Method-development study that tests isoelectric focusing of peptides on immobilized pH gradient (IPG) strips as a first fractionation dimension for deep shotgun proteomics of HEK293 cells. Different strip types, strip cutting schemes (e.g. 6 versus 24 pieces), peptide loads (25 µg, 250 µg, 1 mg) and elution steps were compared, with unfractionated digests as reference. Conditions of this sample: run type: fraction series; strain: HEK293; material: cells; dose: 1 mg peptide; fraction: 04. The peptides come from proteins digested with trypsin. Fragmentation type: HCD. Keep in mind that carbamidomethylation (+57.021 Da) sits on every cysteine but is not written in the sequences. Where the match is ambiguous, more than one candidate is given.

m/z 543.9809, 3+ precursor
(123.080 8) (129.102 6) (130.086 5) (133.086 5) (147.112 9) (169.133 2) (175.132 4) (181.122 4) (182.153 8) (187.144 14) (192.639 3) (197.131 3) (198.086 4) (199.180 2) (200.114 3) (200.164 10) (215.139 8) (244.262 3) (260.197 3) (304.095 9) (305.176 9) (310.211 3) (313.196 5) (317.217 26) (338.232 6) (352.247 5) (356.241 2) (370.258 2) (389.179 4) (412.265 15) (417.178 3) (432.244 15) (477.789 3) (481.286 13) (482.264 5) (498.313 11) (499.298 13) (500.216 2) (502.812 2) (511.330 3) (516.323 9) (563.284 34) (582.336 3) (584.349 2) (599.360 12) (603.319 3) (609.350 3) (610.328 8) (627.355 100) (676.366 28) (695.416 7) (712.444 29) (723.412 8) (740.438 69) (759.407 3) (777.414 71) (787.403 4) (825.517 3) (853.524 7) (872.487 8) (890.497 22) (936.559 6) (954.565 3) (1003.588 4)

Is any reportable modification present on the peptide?
Yes, specifically carbamylation on the N-terminus.

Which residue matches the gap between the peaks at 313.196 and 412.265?
The spacing comes out at 99.069. That corresponds to valine (V), residue mass 99.068.

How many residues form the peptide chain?
Residues: 14.

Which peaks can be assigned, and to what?
627.355 (b5+); 777.414 (y7+); 740.438 (b6+); 563.284 (y5+); 712.444 (a6+); 676.366 (y6+); 317.217 (y3+); 890.497 (y8+); 412.265 (b3+); 432.244 (y4+); 187.144 (int(LT-CO)); 481.286 (b4-H2O+); 499.298 (b4+); 599.360 (a5+); 147.112 (y1+); 305.176 (b5-H2O++); 304.095 (int(MDG)); 872.487 (y8-H2O+); 610.328 (b5-NH3+); 215.139 (int(LT)); 723.412 (b6-NH3+); 853.524 (b7+); 936.559 (b8-H2O+); 129.102 (y1-H2O+); 313.196 (b2+); 130.086 (y1-NH3+); 1003.588 (y9+); 759.407 (y7-H2O+); 609.350 (b5-H2O+); 954.565 (b8+); 260.197 (y2+); 477.789 (b8++); 417.178 (int(LMDG)); 200.114 (b1+)

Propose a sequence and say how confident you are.
(carb)-RIVSQLLTLMDGLK (prob. 99%)

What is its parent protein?
Transitional endoplasmic reticulum ATPase (VCP, P55072), residues 323 to 336.

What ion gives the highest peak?
Peak at m/z 627.355, assigned b5+: the first 5 residues (RIVSQ), charge 1+.